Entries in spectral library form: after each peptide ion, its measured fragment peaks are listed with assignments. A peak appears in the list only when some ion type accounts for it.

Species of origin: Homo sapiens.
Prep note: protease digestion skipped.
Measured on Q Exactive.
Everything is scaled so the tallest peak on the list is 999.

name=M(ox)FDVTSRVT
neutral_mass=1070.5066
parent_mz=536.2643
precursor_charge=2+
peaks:
777.409,999 y7;
563.314,554 y5;
662.383,482 y6;
267.115,395 a2;
924.477,249 y8;
295.111,219 b2;
410.138,185 b3;
462.268,139 y4;
120.081,101 Imm-F;
346.140,81 b3-CH4SO;
444.258,54 y4-H2O;
231.112,50 b2-CH4SO;
759.397,47 y7-H2O;
481.210,41 a4;
509.208,33 b4;
427.197,29 b7++;
760.390,26 y7-NH3
$$$$
Reliability: near certain

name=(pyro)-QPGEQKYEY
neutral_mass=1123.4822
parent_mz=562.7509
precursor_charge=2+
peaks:
136.076,999 Imm-Y;
182.081,765 y1;
209.092,468 b2;
943.410,443 b8;
293.113,405 y2-H2O;
814.368,403 b7;
187.071,354 int. GE;
796.356,326 b7-H2O;
523.212,225 b5;
181.097,190 a2;
395.156,179 b4;
315.129,151 int. GEQ;
602.288,149 y4;
297.117,115 int. GEQ-H2O;
159.077,92 int. GE-CO;
916.403,91 y7;
412.183,84 int. PGEQ;
915.424,75 a8;
730.339,75 y5;
651.302,66 b6;
505.201,65 b5-H2O;
786.376,63 a7
$$$$
Reliability: near certain

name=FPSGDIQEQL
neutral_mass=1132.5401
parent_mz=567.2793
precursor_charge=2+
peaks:
745.350,999 b7;
617.292,930 b6;
504.209,624 b5;
589.299,578 a6;
357.140,572 int. PSGD;
243.134,500 y2-NH3;
242.150,456 y2-H2O;
874.394,453 b8;
598.284,264 int. PSGDIQ;
132.102,262 y1;
372.176,187 y3-NH3;
486.199,184 b5-H2O;
470.225,130 int. PSGDI;
217.133,115 a2;
1002.453,114 b9;
245.128,110 b2
$$$$
Reliability: near certain

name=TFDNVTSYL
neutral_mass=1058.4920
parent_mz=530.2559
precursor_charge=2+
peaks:
136.076,999 Imm-Y;
132.102,357 y1;
295.165,236 y2;
221.129,220 a2;
577.266,205 b5;
223.108,168 int. SY-CO;
478.193,142 b4;
329.147,85 int. DNV;
364.151,82 b3;
560.236,80 b5-NH3;
249.125,74 b2;
230.078,73 int. DN;
377.149,70 int. FDN;
201.124,68 int. VT;
251.103,63 int. SY;
173.129,45 int. VT-CO;
765.342,38 b7;
559.249,37 b5-H2O;
263.103,36 int. FD;
214.120,35 int. NV;
549.268,34 a5
$$$$
Reliability: near certain